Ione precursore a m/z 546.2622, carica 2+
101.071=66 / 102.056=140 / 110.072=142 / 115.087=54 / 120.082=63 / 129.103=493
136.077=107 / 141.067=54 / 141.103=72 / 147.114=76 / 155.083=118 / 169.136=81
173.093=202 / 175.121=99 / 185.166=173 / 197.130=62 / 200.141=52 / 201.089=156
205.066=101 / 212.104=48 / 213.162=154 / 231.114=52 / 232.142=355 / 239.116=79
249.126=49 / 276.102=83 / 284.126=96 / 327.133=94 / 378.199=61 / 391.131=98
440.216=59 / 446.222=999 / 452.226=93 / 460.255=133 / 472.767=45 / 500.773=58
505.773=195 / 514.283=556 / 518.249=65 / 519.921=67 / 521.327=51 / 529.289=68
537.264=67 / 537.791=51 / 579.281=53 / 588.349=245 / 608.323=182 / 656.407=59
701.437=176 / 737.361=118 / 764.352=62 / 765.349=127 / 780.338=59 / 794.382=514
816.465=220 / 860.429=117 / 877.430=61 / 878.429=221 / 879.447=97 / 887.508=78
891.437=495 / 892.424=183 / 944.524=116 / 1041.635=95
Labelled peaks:
102.056 → E immonium
136.077 → Y immonium
173.093 → a2
175.121 → y1
201.089 → b2
284.126 → internal-EPG
440.216 → internal-PGEGV
446.222 → y8++
452.226 → y3
537.264 → precursor-H2O++
608.323 → y5
737.361 → y6
794.382 → y7
891.437 → y8
Putative peptide: AEPGEGVNYR
Confidence in the match: 99%
Modifications: none; Matched intensity: 36%; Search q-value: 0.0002; Species: Acididesulfobacillus acetoxydans

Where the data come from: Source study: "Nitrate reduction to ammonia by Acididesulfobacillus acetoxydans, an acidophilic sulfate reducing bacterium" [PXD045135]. The sample is from Acididesulfobacillus acetoxydans. Experimental condition: strain: DSM 29876; material: cells; medium: anoxic basal medium with glycerol and yeast extract; time: mid-exponential phase; treatment: sulfate as electron acceptor (20 mM sulfate). Protease for the digest: trypsin. Peptides were fragmented with HCD and the spectra were recorded on Orbitrap Exploris 480.